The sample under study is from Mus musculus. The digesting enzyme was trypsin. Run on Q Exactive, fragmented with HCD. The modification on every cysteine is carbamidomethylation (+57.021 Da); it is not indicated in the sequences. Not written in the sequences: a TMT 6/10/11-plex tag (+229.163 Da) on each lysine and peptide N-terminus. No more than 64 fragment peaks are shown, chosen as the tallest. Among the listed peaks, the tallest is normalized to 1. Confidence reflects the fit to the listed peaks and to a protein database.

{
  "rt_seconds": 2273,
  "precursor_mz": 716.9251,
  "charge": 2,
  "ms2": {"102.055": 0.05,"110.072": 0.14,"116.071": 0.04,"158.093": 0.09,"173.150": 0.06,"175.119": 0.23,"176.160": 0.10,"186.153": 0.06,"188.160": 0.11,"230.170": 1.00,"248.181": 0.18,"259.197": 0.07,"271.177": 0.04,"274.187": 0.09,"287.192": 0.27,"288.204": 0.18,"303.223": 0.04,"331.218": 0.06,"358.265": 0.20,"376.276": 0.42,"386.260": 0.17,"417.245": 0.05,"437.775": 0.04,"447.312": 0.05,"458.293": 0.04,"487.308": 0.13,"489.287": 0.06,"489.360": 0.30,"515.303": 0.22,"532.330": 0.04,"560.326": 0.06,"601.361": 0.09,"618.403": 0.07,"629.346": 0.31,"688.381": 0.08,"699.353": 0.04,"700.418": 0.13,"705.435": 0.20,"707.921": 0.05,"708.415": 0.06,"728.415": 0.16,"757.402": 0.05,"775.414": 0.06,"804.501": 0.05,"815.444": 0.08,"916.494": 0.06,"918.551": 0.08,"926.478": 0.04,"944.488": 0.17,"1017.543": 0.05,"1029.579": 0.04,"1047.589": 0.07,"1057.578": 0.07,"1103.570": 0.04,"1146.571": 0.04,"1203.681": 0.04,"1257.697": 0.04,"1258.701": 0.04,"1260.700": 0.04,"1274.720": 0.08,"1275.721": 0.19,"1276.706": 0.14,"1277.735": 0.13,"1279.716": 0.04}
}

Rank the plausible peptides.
{"GVENVSELK": "99%"}

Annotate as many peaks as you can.
102.055 immonium E; 230.170 whole tag; 259.197 a(1); 287.192 b(1); 358.265 a(2); 376.276 y(1); 386.260 b(2); 487.308 a(3); 489.360 y(2); 515.303 b(3); 618.403 y(3); 629.346 b(4); 700.418 a(5); 705.435 y(4); 707.921 precursor-18^2; 708.415 precursor-17^2; 728.415 b(5); 804.501 y(5); 815.444 b(6); 916.494 a(7); 918.551 y(6); 926.478 b(7)-18; 944.488 b(7); 1029.579 y(7)-18; 1047.589 y(7); 1057.578 b(8)

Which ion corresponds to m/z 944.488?
The ion at m/z 944.488 is b(7), corresponding to the first 7 residues (GVENVSE), charge 1+.

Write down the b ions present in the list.
b1, b2, b3, b4, b5, b6, b7 and b8.

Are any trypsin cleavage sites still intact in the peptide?
None.